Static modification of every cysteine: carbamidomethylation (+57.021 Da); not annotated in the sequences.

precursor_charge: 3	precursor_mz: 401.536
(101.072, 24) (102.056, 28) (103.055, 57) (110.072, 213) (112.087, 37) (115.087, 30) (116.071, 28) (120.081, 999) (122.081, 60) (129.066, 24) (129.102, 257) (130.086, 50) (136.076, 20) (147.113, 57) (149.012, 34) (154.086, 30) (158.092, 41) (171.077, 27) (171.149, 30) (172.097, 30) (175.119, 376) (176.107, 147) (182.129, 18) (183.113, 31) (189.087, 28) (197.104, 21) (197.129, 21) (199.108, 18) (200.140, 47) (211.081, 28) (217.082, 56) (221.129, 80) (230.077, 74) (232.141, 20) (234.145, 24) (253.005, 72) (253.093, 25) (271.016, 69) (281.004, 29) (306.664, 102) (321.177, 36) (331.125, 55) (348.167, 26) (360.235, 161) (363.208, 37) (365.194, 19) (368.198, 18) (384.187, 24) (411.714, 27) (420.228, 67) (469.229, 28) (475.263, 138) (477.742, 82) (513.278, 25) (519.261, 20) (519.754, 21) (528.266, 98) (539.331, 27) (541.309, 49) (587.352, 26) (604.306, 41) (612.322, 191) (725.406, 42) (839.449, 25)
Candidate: FTDNLHDGKR, confident, 99%
Calculated mass: 1201.5840 Da; Share of listed intensity explained: 65%; Bond coverage: 8 of 9; Precursor neutral mass: 1201.586 Da; Residues the ladder does not order: G8-K9
What each peak is:
110.072  H immonium
112.087  R-NH3 immonium
120.081  F immonium
158.092  y(1)-NH3
175.119  y(1)
189.087  TD-CO internal
217.082  TD internal
221.129  a(2)
230.077  DN internal
253.093  HD internal
306.664  y(5)++
331.125  TDN internal
360.235  y(3)
363.208  y(6)++
365.194  NLH internal
411.714  y(7)-NH3++
420.228  y(7)++
469.229  y(8)-NH3++
475.263  y(4)
477.742  y(8)++
519.261  y(9)-H2O++
519.754  y(9)-NH3++
528.266  y(9)++
612.322  y(5)
725.406  y(6)
839.449  y(7)

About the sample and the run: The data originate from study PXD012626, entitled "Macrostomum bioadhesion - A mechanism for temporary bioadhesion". Sampled organism(s): Macrostomum lignano. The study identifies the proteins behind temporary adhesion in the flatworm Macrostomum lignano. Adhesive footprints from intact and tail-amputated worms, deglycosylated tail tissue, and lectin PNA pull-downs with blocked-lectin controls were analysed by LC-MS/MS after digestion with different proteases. Footprint, tail tissue or PNA pull-down proteins reduced (DTT), alkylated (iodoacetamide), digested with trypsin, chymotrypsin, V8, LysC or LysN, ZipTip C18 cleanup; nano-HPLC C18 column coupled to Q Exactive. Conditions of this sample: strain: DV1. Digestion was done with trypsin. MS2 spectra: HCD, acquired on Q Exactive.